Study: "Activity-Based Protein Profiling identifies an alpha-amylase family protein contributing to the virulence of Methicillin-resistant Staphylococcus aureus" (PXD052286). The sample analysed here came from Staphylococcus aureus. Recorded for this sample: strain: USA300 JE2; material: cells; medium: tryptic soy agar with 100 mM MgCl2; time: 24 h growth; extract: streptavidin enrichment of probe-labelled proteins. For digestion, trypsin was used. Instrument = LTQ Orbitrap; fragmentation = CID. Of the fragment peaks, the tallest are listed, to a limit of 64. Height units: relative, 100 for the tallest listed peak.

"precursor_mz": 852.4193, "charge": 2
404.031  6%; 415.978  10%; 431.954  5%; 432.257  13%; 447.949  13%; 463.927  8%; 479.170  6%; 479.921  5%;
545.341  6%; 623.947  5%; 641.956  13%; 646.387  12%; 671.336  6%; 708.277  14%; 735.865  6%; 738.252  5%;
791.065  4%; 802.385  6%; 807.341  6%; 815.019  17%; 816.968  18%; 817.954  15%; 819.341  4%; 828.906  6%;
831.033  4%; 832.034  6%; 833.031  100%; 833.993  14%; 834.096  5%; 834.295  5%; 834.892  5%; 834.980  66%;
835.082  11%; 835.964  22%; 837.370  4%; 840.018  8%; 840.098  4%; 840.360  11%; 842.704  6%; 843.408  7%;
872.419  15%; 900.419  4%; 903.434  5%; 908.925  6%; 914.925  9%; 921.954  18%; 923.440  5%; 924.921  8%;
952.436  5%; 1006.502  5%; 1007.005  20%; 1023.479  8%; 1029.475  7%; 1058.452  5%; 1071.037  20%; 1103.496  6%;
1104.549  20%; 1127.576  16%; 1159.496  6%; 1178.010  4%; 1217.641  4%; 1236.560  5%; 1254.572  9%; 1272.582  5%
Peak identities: 1104.55 y10, 432.26 y4, 646.39 y6, 1254.57 b11-H2O, 843.41 precursor-H2O(2+), 545.34 y5, 1159.50 b10, 1272.58 b11, 1058.45 b9, 1217.64 y11
Call: EVEEIDDDITIGSIR
Match confidence: 0.90
Other candidates: none
PTMs: none; Elemental formula: C71H118N18O30; Bond coverage: 5 of 14; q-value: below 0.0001; Precursor neutral mass: 1702.824 Da; Stretches of unproven order: E1-E4, D6-I9, G12-R15